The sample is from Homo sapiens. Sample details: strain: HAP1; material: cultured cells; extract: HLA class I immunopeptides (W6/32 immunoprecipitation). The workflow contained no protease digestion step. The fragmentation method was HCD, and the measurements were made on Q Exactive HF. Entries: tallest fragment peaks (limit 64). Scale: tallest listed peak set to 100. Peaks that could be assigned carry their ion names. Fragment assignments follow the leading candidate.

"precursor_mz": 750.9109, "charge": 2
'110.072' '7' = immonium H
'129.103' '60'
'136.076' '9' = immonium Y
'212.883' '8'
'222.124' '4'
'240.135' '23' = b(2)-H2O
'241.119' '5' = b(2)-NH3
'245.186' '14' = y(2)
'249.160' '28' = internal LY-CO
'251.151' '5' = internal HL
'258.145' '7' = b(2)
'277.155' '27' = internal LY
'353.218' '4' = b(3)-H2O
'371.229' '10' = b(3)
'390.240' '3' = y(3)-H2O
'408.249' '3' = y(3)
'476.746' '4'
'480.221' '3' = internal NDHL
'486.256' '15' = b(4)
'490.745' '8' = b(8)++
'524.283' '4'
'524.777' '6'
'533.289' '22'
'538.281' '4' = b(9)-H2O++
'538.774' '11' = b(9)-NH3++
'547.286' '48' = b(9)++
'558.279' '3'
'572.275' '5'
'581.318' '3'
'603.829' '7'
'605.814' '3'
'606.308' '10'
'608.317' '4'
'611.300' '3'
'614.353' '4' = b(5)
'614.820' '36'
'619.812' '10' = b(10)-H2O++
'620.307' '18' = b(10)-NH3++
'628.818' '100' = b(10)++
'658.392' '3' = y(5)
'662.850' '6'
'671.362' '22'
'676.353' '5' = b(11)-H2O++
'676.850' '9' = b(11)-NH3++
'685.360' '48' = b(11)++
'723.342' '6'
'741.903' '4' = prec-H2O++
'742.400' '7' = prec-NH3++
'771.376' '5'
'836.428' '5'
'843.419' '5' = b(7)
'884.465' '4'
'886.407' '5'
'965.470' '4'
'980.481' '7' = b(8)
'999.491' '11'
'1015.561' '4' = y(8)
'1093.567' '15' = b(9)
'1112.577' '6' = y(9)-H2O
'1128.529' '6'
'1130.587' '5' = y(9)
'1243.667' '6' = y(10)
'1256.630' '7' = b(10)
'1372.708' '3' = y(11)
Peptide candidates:
- KEIDKNDHLYIL (99%)
Modified residues: none; Chemical formula: C68H109N17O21; Error: +5.9 ppm; Intensity explained: 66%; Bond coverage: 10 of 11; Source protein: Melanoma-associated antigen D2 (MAGED2, Q9UNF1); Species: Homo sapiens; Neutral mass: 1499.807 Da